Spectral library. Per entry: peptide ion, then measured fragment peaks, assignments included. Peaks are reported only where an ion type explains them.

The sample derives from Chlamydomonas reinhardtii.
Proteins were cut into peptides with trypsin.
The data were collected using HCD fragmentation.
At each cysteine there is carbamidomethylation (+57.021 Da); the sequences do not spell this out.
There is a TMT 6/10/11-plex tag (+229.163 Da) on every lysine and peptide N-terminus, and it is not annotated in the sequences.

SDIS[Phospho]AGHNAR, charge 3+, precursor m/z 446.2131
(110.071,9297) "imm(H)"
(112.087,1292) "imm(R-NH3)"
(157.107,321) "y1-H2O"
(158.092,2718) "y1-NH3"
(167.092,862) "internal GH-CO"
(175.118,7011) "y1"
(186.087,445) "internal NA"
(195.087,963) "internal GH"
(229.128,337) "y2-NH3"
(230.169,2964) "tag ion"
(246.155,2184) "y2"
(249.132,3088) "y4++"
(252.108,270) "internal HN"
(266.125,267) "internal AGH"
(277.643,316) "y5++"
(289.206,394) "a1"
(309.129,259) "internal GHN"
(317.201,985) "b1"
(343.172,1457) "y3-NH3"
(360.198,4941) "y3"
(404.213,347) "y8-H3PO4++"
(413.552,263) "prec-H3PO4+++"
(432.228,9999) "b2"
(440.228,322) "b7-H3PO4++"
(497.255,1683) "y4"
(545.311,1466) "b3"
(554.275,2701) "y5"
(614.332,479) "b4-H3PO4"
(625.313,291) "y6"
(685.369,1380) "b5-H3PO4"
(742.391,2841) "b6-H3PO4"
Confidence in the match: 99%

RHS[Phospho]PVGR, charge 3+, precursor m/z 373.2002
(110.071,9999) "imm(H)"
(112.087,2501) "imm(R-NH3)"
(158.092,2638) "y1-NH3"
(175.118,5377) "y1"
(193.639,2526) "b1++"
(214.634,1024) "y4++"
(215.113,1378) "y2-NH3"
(230.170,2951) "tag ion"
(232.140,3000) "y2"
(253.163,684) "b2-H2O++"
(253.655,2127) "b2-NH3++"
(262.168,1015) "b2++"
(296.678,5601) "b3-H3PO4++"
(314.181,366) "y3-NH3"
(317.674,1494) "y6-H3PO4++"
(331.208,3068) "y3"
(340.539,5416) "prec-H3PO4+++"
(345.205,616) "b4-H3PO4++"
(386.270,2682) "b1"
(410.250,1157) "y4-H2O"
(411.235,739) "y4-NH3"
(428.260,7788) "y4"
(497.282,3084) "y5-H3PO4"
(506.303,890) "b2-NH3"
(634.339,1366) "y6-H3PO4"
Confidence in the match: 99%

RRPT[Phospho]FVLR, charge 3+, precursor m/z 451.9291
(112.087,1458) "imm(R-NH3)"
(120.081,796) "imm(F)"
(157.108,400) "y1-H2O"
(158.092,1196) "y1-NH3"
(175.118,5607) "y1"
(230.169,1005) "tag ion"
(263.176,749) "b2-NH3++"
(271.175,860) "y2-NH3"
(271.689,1082) "b2++"
(288.202,777) "y2"
(311.701,393) "b3-NH3++"
(361.733,2077) "b4-H3PO4++"
(386.270,491) "b1"
(387.270,1039) "y3"
(419.268,9999) "prec-H3PO4+++"
(435.266,979) "b5-H3PO4++"
(446.252,243) "prec-NH3+++"
(484.802,601) "b6-H3PO4++"
(534.339,2264) "y4"
(541.344,275) "b7-H3PO4++"
(617.375,740) "y5-H3PO4"
(714.427,2441) "y6-H3PO4"
Confidence in the match: 99%

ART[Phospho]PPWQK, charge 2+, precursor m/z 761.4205
(112.086,1221) "imm(R-NH3)"
(230.169,9999) "tag ion"
(273.211,1025) "a1"
(301.206,1809) "b1"
(376.273,4014) "y1"
(504.332,2137) "y2"
(509.759,454) "b6++"
(540.342,7037) "b3-H3PO4"
(690.411,550) "y3"
(712.429,8083) "prec-H3PO4++"
(787.462,1242) "y4"
(884.514,5287) "y5"
Confidence in the match: 99%